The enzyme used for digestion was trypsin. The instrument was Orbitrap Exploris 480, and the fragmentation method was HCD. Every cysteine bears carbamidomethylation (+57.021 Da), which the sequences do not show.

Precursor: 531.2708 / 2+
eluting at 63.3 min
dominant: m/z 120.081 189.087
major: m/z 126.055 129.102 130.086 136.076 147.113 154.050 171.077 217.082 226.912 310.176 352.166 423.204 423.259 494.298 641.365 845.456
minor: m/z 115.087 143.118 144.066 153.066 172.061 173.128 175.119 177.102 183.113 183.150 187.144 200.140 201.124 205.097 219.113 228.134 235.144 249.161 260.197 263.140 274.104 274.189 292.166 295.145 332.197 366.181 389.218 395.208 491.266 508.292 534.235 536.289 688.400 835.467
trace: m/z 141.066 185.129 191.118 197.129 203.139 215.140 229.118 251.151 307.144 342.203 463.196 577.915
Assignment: SEGFFALYK
Conf.: 99%
Modified residues: none
Precursor error: +3.9 ppm
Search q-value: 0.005
Measured neutral mass: 1060.527 Da
Stretches of unproven order: S1-E2
Peaks accounted for: {"189.087": "a2", "120.081": "immonium F", "217.082": "b2", "136.076": "immonium Y", "129.102": "y1-H2O", "147.113": "y1", "310.176": "y2", "352.166": "GFF internal", "845.456": "y7", "423.204": "GFFA internal", "130.086": "y1-NH3", "641.365": "y5", "423.259": "y3", "494.298": "y4", "274.104": "b3", "219.113": "FA internal", "177.102": "GF-CO internal", "332.197": "FAL internal", "366.181": "FFA internal", "205.097": "GF internal", "295.145": "FF internal", "292.166": "y2-H2O", "185.129": "AL internal", "191.118": "FA-CO internal"}